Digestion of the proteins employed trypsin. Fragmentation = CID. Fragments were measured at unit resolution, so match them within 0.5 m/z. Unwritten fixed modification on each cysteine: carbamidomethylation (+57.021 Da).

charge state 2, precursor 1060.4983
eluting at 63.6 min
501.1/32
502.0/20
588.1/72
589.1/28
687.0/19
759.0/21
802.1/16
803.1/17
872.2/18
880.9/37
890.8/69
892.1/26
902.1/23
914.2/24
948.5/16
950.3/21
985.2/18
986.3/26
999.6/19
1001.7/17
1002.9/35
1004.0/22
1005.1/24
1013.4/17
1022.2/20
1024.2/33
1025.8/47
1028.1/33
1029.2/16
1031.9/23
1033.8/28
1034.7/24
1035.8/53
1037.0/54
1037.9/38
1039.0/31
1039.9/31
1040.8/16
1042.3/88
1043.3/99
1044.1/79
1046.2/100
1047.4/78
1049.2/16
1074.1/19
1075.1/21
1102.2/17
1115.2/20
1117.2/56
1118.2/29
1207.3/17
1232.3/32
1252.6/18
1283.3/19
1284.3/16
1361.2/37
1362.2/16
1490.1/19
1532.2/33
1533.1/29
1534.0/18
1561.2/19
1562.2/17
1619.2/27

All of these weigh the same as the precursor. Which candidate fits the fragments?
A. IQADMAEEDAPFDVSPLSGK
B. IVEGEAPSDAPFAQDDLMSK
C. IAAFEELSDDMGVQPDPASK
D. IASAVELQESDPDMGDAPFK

Pick A, IQADMAEEDAPFDVSPLSGK. The counts of b and y ions that match are 14 for A, 2 for B, 2 for C and 2 for D.

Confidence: high, 99%
Fragment annotation: y5 = 501.1 | y6 = 588.1 | y6 isotope = 589.1 | y7 = 687.0 | b7 = 759.0 | y8 = 802.1 | b9-H2O = 985.2 | b9 = 1002.9 | b9 isotope = 1004.0 | y10 = 1046.2 | y10 isotope = 1047.4 | b10 = 1074.1 | y11 = 1117.2 | y11 isotope = 1118.2 | y12 = 1232.3 | y13 = 1361.2 | y13 isotope = 1362.2 | b14 = 1532.2 | b14 isotope = 1533.1 | b15 = 1619.2